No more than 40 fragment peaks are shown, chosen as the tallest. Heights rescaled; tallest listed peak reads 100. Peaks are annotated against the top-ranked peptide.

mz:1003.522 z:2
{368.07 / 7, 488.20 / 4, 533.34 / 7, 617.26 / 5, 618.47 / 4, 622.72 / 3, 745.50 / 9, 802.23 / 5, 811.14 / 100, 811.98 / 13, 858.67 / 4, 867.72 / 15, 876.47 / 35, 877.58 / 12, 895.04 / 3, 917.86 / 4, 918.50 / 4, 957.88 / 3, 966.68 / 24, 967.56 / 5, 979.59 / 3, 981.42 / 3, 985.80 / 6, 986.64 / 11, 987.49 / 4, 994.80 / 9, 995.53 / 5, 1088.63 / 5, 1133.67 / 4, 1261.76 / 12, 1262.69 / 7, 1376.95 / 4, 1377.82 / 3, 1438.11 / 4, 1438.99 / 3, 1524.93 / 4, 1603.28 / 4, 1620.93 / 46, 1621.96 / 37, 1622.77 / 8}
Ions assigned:
* 533.34 = y5
* 876.47 = y8 +PFV
* 1133.67 = y10 +EK
* 1261.76 = y11 +Q
* 1376.95 = y12 +D
* 1620.93 = y14 +PF
* 811.14 = y14^2
* 867.72 = y15^2 +I
* 745.50 = b6
* 986.64 = y9-H2O
* 368.07 = b3-H2O
* 994.80 = prec-H2O^2
* 877.58 = y8+i
* 987.49 = y9-H2O+i
* 1262.69 = y11+i
* 1377.82 = y12+i
* 1621.96 = y14+i
Peptide call: [+57.0215]-NTIPFDQEKPFVTSGIR
Reliability: 0.85
Mods: carbamidomethylation on the N-terminus
Elemental formula: C90H140N24O28
Monoisotopic mass: 2005.0269 Da
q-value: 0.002
Source protein: Serine hydroxymethyltransferase (glyA, A6QIV7)
Protein positions: 342-358
Species: Staphylococcus aureus
Measured neutral mass: 2005.029 Da

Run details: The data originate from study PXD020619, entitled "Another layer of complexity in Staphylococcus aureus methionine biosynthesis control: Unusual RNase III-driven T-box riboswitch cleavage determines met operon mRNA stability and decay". Species of origin: Staphylococcus aureus subsp. aureus str. Newman. Recorded for this sample: strain: Newman; material: cells; medium: chemically defined medium without methionine; treatment: methionine addition after methionine deprivation; dose: 10 mM methionine; time: 240 min after methionine addition; method: Orbitrap Elite, label-free. Cleavage enzyme: trypsin. The experiment used CID for fragmentation. Fragment masses are of low resolution, good to about 0.5 m/z.